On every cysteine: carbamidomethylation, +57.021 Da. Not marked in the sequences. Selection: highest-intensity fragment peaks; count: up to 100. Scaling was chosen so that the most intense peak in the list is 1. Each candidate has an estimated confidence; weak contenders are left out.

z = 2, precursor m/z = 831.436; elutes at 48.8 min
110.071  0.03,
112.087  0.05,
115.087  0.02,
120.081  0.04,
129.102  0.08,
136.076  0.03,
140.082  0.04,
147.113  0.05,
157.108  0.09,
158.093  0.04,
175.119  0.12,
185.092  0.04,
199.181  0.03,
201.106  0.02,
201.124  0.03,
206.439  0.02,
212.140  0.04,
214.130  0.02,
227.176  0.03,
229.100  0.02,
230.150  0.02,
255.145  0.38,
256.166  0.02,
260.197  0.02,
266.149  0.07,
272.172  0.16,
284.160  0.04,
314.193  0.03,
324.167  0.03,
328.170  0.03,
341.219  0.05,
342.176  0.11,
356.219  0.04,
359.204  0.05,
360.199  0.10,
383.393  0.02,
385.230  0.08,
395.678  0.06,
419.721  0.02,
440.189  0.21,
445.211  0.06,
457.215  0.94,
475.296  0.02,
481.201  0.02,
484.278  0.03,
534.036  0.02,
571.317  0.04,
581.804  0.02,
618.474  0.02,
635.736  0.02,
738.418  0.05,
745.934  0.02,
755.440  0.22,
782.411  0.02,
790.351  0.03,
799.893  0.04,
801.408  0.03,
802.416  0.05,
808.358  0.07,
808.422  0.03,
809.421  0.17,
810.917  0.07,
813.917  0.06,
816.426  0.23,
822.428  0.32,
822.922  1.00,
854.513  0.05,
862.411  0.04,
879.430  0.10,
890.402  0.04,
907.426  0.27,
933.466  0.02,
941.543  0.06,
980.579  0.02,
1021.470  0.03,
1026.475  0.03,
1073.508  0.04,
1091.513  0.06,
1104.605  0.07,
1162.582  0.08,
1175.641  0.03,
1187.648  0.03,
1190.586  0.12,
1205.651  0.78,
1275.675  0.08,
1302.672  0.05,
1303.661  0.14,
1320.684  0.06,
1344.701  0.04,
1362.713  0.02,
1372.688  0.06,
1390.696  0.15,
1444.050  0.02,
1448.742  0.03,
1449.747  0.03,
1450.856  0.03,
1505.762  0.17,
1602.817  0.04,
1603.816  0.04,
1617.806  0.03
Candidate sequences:
- RGGADTYSVPSVLSPR | almost certain, 99%
Modified residues: none
Monoisotopic mass: 1660.8533 Da
Organism: Homo sapiens
Precursor neutral mass: 1660.857 Da
Ion assignments: p-NH3(2+) = 822.92 | b5 = 457.22 | y11 = 1205.65 | y2-NH3 = 255.15 | p-H2O(2+) = 822.43 | b9 = 907.43 | y7 = 755.44 | b5-NH3 = 440.19 | y15 = 1505.76 | y2 = 272.17 | b14 = 1390.70 | b13 = 1303.66 | b12 = 1190.59 | y1 = 175.12 | y3-NH3 = 342.18 | a9 = 879.43 | y1-H2O = 157.11 | a13 = 1275.68 | a12 = 1162.58 | y10 = 1104.61 | int(SVP-H2O) = 266.15 | b8 = 808.36 | y9 = 941.54 | b14-H2O = 1372.69 | b11 = 1091.51 | b9-H2O(2+) = 445.21 | b8-H2O(2+) = 395.68 | y12 = 1320.68 | y7-NH3 = 738.42 | imm(R-NH3) = 112.09 | y8 = 854.51 | y3 = 359.20 | y12-H2O = 1302.67 | y1-NH3 = 158.09 | b11-H2O = 1073.51 | int(SVP) = 284.16 | int(PS) = 185.09 | b9-NH3 = 890.40 | imm(Y) = 136.08 | y11-H2O = 1187.65 | y14 M+1 = 1449.75 | y14 = 1448.74 | int(PSVLS) = 484.28 | b8-H2O = 790.35 | int(LS) = 201.12 | b2 = 214.13

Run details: organism=Homo sapiens. Recorded for this sample: clinical group: histologically normal; time: adult; material: colon; extract: basic reversed-phase peptide fractionation; method: basic reversed-phase fractionation, LTQ Orbitrap Elite; fraction: 13. The protease used was trypsin. Fragmentation method: HCD.